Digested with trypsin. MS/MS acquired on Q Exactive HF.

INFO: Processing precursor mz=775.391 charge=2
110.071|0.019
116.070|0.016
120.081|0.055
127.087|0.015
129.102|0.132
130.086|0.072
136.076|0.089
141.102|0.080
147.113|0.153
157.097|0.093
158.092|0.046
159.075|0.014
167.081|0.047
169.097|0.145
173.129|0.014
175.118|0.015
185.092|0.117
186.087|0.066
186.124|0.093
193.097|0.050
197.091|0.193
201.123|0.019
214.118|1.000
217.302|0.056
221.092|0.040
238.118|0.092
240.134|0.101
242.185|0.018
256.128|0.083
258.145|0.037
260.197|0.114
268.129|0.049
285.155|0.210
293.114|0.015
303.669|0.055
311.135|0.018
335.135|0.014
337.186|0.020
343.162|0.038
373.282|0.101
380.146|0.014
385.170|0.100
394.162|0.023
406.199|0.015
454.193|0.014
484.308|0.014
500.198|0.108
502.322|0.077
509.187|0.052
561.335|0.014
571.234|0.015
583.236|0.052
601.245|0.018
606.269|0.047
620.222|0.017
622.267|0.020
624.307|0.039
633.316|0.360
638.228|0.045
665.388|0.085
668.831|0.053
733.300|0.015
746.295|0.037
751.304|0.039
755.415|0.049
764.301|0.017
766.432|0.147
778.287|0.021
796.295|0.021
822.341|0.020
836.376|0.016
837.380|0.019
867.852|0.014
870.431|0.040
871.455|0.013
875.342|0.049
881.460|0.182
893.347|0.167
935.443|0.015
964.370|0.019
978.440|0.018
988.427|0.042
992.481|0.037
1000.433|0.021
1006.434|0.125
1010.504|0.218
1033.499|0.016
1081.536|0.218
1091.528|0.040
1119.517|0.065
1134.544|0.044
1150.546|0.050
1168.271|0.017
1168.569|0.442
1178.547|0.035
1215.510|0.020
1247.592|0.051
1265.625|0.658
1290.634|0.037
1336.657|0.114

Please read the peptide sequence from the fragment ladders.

The precursor ion at m/z 775.391 carries charge 2+, so its neutral mass is 1548.767 Da.

y fragments, read from the C-terminus, starting with one water and one proton (19.018):
y1 147.113: +128.095 = K
y2 260.197: +113.084 = L/I
y3 373.282: +113.085 = L/I
y4 502.322: +129.040 = E
y5 665.388: +163.066 = Y
y6 766.432: +101.044 = T
y7 881.460: +115.028 = D
y8 1010.504: +129.044 = E
y9 1081.536: +71.032 = A
y10 1168.569: +87.033 = S
y11 1265.625: +97.056 = P
y12 1336.657: +71.032 = A
Step from the last y ion to MH+: 213.12 = a gap that could be G + R, or N + V

In the b series, reading runs from the N-terminus and begins at a proton (1.007):
b2 214.118: +213.111 = a gap that could be G + R, or N + V
b3 285.155: +71.037 = A

From these steps alone: (213.111 Da)APSAEDTYELLK. Any L could be I.

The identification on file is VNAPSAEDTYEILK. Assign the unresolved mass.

VN weighs 213.111, for the gap of 213.111.
Calculated mass 1548.767 Da; observed 1548.767 Da.

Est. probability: 0.99
Peak assignments:
m/z 129.102: y1-H2O
m/z 130.086: y1-NH3
m/z 136.076: immonium Y
m/z 141.102: int(AP-CO)
m/z 147.113: y1
m/z 157.097: int(PS-CO)
m/z 158.092: int(NA-CO)
m/z 159.075: int(SA)
m/z 167.081: int(PS-H2O)
m/z 169.097: int(AP)
m/z 185.092: int(PS)
m/z 186.087: int(NA)
m/z 186.124: a2
m/z 197.091: b2-NH3
m/z 214.118: b2
m/z 238.118: int(APS-H2O)
m/z 242.185: y2-H2O
m/z 256.128: int(APS)
m/z 260.197: y2
m/z 268.129: b3-NH3
m/z 285.155: b3
m/z 293.114: int(YE)
m/z 373.282: y3
m/z 380.146: int(DTY)
m/z 385.170: int(PSAE)
m/z 394.162: int(TYE)
m/z 406.199: int(YEI)
m/z 484.308: y4-H2O
m/z 500.198: int(PSAED)
m/z 502.322: y4
m/z 509.187: int(EDTY)
m/z 601.245: int(PSAEDT)
m/z 624.307: y11-H2O^2
m/z 633.316: y11^2
m/z 665.388: y5
m/z 668.831: y12^2
m/z 766.432: y6
m/z 881.460: y7
m/z 1010.504: y8
m/z 1081.536: y9
m/z 1168.569: y10
m/z 1265.625: y11
m/z 1336.657: y12